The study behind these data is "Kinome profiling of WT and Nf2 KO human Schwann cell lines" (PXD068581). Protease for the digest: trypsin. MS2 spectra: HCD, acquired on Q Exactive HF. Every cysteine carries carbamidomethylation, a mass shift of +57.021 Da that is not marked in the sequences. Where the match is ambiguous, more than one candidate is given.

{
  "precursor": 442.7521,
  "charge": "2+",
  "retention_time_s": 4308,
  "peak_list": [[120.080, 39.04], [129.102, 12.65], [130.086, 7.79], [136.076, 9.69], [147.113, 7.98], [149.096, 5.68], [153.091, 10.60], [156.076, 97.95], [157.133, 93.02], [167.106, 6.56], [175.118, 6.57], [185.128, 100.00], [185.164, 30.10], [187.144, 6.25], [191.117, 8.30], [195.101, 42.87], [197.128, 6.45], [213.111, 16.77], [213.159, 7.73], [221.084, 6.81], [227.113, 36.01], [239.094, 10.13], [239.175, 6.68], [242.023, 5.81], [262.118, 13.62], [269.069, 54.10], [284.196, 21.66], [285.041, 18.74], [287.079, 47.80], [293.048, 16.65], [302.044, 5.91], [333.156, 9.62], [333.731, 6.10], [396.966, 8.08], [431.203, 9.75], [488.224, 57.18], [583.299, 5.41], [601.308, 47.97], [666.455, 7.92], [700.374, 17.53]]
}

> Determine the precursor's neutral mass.
Subtract 1.00728 from the m/z and multiply the result by 2: 883.490 Da.

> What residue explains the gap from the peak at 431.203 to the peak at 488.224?
With a residue mass of 57.021, glycine (G) matches the gap of 57.021.

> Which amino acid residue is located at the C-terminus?
Residue: histidine (H).

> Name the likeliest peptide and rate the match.
ALVLGGFAH (99%)

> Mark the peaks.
[(185.128, "b2+"), (156.076, "y1+"), (157.133, "a2+"), (488.224, "y5+"), (601.308, "y6+"), (120.080, "Imm-F"), (227.113, "y2+"), (185.164, "internal LV-CO"), (284.196, "b3+"), (700.374, "y7+"), (262.118, "internal GGF"), (431.203, "y4+"), (333.156, "internal GGFA"), (213.159, "internal LV")]

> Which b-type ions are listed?
b2 and b3.

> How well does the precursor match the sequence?
The m/z calculates to 442.7531, so the error is -2.2 ppm.

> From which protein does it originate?
Exportin-4 (XPO4, Q9C0E2), residues 754 to 762.